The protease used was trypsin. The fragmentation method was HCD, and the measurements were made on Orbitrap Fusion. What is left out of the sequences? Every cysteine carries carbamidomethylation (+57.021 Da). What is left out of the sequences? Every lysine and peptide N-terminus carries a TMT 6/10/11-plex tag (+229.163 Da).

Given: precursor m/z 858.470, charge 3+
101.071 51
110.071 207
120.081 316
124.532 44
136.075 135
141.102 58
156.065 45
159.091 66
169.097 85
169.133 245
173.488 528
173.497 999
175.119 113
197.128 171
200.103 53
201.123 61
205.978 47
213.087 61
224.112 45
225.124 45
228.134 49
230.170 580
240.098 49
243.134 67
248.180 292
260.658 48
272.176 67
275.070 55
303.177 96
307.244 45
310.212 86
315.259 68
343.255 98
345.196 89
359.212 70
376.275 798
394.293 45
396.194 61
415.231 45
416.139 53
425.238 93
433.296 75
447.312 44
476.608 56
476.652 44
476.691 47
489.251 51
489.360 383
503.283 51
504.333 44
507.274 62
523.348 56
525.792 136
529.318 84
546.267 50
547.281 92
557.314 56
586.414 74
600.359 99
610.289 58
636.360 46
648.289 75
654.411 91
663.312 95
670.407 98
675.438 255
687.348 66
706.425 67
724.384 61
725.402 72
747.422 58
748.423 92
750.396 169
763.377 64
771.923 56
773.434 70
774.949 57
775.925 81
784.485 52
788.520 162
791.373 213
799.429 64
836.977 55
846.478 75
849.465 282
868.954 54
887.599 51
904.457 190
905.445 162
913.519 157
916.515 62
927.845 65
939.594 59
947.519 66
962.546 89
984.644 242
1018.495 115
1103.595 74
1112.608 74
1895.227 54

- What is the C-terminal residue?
  Lysine (K)

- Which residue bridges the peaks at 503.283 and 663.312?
  The residue mass of cysteine (C) with carbamidomethylation is 160.031, which matches the gap of 160.029.

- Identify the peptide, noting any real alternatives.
  LCCQLNNSELGAPVLWLK
Estimated confidence: 0.99
Next best: none found

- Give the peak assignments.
  y1+ 376.275, whole tag 230.170, y2+ 489.360, y3+ 675.438, y6+ 984.644, b4+ 791.373, b5+ 904.457, y4+ 788.520, b6+ 1018.495, b1+ 343.255, b3+ 663.312, int(PVL) 310.212, a1+ 315.259, Imm-W 159.091, a4+ 763.377, y5+ 887.599, Imm-Q 101.071, b2+ 503.283
Likely interfering peptide: ASFTNVIETQFTVSGLTEDQR [z=3] - y1+ 175.119, y2+ 303.177, y5+ 648.289, b5+ 750.396, b6+ 849.465, b7+ 962.546